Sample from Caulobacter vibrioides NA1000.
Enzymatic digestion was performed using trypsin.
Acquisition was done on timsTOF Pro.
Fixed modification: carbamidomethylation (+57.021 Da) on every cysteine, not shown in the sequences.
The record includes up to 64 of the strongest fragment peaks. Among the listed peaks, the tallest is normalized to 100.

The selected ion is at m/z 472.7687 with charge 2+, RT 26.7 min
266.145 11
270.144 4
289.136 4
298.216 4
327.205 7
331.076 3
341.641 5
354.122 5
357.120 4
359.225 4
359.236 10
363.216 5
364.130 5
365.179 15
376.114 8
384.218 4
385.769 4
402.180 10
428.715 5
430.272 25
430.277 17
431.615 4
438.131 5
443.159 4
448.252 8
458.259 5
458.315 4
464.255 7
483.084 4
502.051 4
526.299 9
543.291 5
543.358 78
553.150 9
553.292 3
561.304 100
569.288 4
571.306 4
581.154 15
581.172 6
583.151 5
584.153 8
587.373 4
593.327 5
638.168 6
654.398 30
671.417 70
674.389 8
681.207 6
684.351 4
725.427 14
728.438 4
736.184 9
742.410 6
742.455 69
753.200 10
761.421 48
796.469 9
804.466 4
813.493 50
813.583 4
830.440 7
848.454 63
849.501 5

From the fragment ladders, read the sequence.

Neutral mass 943.523 Da (precursor m/z 472.7687, 2+).

y series from the C-terminal end, starting value H2O + H+ (19.018):
y(n) 359.236: +340.218 = an unassigned stretch
y(n) 430.277: +71.041 = A
y(n) 543.358: +113.081 = L/I
y(n) 671.417: +128.059 = Q
y(n) 742.455: +71.038 = A
y(n) 813.493: +71.038 = A
From the last y ion to the intact peptide (MH+): 131.04 = M

From these steps alone: MAAQLA(340.218 Da). Read L as L or I.

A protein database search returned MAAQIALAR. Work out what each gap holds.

340.218: LAR, 340.222 by calculation
The whole peptide comes to 943.527 Da, against 943.523 measured.

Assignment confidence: near certain, 99%
Ion assignments: 359.236 y(3); 430.277 y(4); 543.358 y(5); 671.417 y(6); 742.455 y(7); 813.493 y(8); 402.180 b(4); 654.398 y(6)-NH3; 725.427 y(7)-NH3; 363.216 y(7)-NH3²⁺; 796.469 y(8)-NH3; 464.255 precursor-NH3²⁺